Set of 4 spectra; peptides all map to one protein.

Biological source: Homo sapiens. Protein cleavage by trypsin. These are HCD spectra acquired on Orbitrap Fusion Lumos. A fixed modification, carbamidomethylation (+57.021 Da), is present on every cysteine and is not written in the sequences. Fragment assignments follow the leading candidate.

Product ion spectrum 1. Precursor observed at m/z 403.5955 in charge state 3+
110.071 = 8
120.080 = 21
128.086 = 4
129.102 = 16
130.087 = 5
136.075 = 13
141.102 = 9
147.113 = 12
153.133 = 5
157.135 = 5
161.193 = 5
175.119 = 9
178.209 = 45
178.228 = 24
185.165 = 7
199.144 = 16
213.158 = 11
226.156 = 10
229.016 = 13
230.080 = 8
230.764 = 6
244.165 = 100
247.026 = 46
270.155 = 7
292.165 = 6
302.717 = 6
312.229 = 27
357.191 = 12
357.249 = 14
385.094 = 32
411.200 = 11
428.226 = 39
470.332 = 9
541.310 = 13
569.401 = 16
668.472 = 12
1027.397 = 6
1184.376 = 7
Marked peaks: 147.11 (y1 +K); 244.17 (y2 +P); 357.25 (y3 +I); 470.33 (y4 +L); 569.40 (y5 +V); 668.47 (y6 +V); 357.19 (b2 +K[GG]N); 428.23 (b3 +A); 541.31 (b4 +I); 129.10 (y1-H2O); 130.09 (y1-NH3); 226.16 (y2-H2O); 411.20 (b3-NH3); 312.23 (internal IVV)
Peptide call: K[GG]NAIVVLIPK 99%

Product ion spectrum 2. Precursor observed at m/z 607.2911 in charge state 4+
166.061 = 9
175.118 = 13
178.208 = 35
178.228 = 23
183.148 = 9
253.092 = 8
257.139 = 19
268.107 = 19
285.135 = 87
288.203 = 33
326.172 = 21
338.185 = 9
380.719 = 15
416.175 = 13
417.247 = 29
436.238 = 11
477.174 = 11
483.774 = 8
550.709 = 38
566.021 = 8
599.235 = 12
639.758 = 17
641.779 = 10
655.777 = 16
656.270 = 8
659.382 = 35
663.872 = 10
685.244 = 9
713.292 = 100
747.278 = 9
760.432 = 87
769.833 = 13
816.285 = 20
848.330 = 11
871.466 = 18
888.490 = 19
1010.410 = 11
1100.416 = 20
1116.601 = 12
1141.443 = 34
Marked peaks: 175.12 (y1 +R); 288.20 (y2 +L); 417.25 (y3 +E); 659.38 (y4 +K[GG]); 760.43 (y5 +T); 380.72 (y5++); 888.49 (y6 +Q); 1116.60 (y8 +DL); 663.87 (y10++ +PI); 285.14 (b2 +FH); 416.18 (b3 +M); 747.28 (b6 +DSE); 848.33 (b7 +T); 1100.42 (b9 +HD); 550.71 (b9++); 599.24 (b10++ +P); 655.78 (b11++ +I); 713.29 (b12++ +D); 769.83 (b13++ +L); 871.47 (y6-NH3); 436.24 (y6-NH3++); 257.14 (a2); 253.09 (internal HD); 326.17 (internal DPI)
Peptide call: FHMDSETHDPIDLQTK[GG]ELR 99%

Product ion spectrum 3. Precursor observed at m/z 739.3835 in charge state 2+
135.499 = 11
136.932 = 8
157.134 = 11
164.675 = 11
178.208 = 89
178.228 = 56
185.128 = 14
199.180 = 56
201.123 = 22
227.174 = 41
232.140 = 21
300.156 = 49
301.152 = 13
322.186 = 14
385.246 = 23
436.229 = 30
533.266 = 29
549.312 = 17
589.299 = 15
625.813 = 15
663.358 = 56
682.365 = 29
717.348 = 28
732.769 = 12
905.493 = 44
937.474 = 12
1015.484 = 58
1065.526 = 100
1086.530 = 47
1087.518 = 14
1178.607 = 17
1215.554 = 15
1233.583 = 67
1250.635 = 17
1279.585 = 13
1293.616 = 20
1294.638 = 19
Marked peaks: 322.19 (y2 +FR); 436.23 (y3 +N); 549.31 (y4 +L); 663.36 (y5 +N); 905.49 (y6 +K[GG]); 1065.53 (y7 +C); 533.27 (y7++); 1178.61 (y8 +I); 1293.62 (y9 +D); 185.13 (b2 +LA); 300.16 (b3 +D); 157.13 (a2)
Peptide call: LADICK[GG]NLNFR 99%

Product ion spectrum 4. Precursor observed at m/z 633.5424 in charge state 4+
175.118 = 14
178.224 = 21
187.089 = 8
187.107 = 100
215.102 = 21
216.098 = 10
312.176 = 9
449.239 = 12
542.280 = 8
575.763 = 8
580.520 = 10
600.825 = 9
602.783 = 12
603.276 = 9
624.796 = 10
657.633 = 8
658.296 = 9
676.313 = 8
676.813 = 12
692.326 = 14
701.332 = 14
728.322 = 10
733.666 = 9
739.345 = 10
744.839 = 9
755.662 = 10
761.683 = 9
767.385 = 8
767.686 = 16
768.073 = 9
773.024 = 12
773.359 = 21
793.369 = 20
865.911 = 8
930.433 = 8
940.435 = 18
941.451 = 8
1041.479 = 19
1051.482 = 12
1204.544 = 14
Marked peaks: 175.12 (y1 +R); 312.18 (y2 +H); 449.24 (y3 +H); 692.33 (y5 +NE); 793.37 (y6 +T); 940.44 (y7 +F); 1041.48 (y8 +T); 1204.54 (y9 +Y); 602.78 (y9++); 676.31 (y10++ +F); 744.84 (y11++ +H); 865.91 (y12++ +K[GG]); 930.43 (y13++ +E); 1051.48 (y15++ +NQ); 701.33 (y15+++); 739.35 (y16+++ +N); 773.02 (y17+++ +T); 215.10 (b2 +DV); 187.11 (a2); 216.10 (internal TN); 676.81 (y10++ isotope); 773.36 (y17+++ isotope)
Peptide call: DVTNNQEK[GG]HFYTFTNEHHR 99%

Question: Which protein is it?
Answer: Exosome complex exonuclease RRP44 (DIS3, Q9Y2L1).

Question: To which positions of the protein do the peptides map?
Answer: DVTNNQEKHFYTFTNEHHR (111-129), FHMDSETHDPIDLQTKELR (639-657), LADICKNLNFR (810-820), KNAIVVLIPK (857-866).

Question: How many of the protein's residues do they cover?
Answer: Covered: 59 of 958 residues = 6%.